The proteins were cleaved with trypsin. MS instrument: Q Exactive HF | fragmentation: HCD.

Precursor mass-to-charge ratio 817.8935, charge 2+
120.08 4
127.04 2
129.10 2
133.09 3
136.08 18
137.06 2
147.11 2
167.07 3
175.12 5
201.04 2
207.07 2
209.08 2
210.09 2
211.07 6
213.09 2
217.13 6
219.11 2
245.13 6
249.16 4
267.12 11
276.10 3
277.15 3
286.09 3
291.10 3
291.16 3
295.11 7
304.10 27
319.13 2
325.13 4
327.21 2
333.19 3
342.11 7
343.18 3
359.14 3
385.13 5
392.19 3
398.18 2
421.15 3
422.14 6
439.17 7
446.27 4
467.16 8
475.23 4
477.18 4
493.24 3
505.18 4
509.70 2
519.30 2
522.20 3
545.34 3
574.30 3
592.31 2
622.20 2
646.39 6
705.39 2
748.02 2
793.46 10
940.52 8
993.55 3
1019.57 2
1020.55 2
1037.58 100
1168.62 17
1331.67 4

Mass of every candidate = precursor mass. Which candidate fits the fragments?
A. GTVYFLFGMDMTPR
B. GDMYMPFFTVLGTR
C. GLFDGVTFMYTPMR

B, i.e. GDMYMPFFTVLGTR.

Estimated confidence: 0.99
Peak identities:
| m/z | ion |
|---|---|
| 120.08 | F immonium |
| 136.08 | Y immonium |
| 175.12 | y1 |
| 217.13 | internal-PF-CO |
| 245.13 | internal-PF |
| 267.12 | internal-MY-CO |
| 276.10 | a3 |
| 286.09 | b3-H2O |
| 295.11 | internal-MY |
| 304.10 | b3 |
| 333.19 | y3 |
| 392.19 | internal-PFF |
| 439.17 | a4 |
| 446.27 | y4 |
| 467.16 | b4 |
| 493.24 | internal-PFFT |
| 519.30 | y9^2+ |
| 545.34 | y5 |
| 646.39 | y6 |
| 705.39 | internal-PFFTVL |
| 793.46 | y7 |
| 940.52 | y8 |
| 1019.57 | y9-H2O |
| 1020.55 | y9-NH3 |
| 1037.58 | y9 |
| 1168.62 | y10 |
| 1331.67 | y11 |